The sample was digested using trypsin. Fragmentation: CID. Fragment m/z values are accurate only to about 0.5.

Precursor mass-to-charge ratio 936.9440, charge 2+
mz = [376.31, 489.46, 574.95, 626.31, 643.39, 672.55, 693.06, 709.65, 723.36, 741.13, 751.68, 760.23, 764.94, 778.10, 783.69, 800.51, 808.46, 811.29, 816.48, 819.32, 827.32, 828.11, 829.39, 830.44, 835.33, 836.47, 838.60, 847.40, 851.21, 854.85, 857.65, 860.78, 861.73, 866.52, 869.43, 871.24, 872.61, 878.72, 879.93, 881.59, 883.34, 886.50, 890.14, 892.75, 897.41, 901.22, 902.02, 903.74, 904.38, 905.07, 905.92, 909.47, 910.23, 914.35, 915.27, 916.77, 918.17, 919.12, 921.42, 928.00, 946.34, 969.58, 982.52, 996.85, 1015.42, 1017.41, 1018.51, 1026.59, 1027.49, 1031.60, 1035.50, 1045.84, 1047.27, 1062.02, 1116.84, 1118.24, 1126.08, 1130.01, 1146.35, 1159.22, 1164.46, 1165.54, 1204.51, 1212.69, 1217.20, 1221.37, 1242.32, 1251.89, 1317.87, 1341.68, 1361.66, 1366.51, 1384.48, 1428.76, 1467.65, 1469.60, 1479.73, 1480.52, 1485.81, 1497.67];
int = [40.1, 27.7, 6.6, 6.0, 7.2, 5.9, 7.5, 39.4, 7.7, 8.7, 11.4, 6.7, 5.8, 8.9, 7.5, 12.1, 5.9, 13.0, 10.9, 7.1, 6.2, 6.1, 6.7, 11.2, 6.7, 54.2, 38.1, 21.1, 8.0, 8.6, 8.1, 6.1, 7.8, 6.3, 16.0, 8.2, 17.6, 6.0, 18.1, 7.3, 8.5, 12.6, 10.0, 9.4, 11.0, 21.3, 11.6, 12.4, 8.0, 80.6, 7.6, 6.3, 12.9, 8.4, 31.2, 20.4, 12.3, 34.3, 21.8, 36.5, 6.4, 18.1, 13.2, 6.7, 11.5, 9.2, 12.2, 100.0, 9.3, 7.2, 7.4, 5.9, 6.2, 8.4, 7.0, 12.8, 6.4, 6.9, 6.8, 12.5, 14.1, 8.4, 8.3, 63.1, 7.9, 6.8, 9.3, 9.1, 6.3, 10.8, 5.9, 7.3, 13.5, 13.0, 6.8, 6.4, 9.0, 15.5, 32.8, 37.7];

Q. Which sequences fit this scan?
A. NSWGSEWGMEGYIK[TMT6plex] [0.99]

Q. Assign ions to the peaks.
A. 376.31: y1, 489.46: y2, 643.39: b6-H2O, 709.65: y4, 829.39: b7-H2O, 830.44: b7-NH3, 836.47: y12(2+), 838.60: y5, 847.40: b7, 879.93: y13(2+), 886.50: b8-H2O, 904.38: b8, 928.00: parent-H2O(2+), 969.58: y6, 1017.41: b9-H2O, 1018.51: b9-NH3, 1026.59: y7, 1027.49: y7+i, 1035.50: b9, 1164.46: b10, 1165.54: b10+i, 1204.51: b11-NH3, 1212.69: y8, 1221.37: b11, 1341.68: y9, 1366.51: b12-H2O, 1384.48: b12, 1428.76: y10, 1479.73: b13-H2O, 1485.81: y11, 1497.67: b13

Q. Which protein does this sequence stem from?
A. Procathepsin L (Ctsl, P06797), residues 300 to 313.

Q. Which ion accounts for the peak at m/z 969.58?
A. Ion y6 is the peak at m/z 969.58: the last 6 residues (MEGYIK), charge 1+.

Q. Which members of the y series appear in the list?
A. y1, y2, y4, y5, y6, y7, y8, y9, y10, y11, y12 and y13.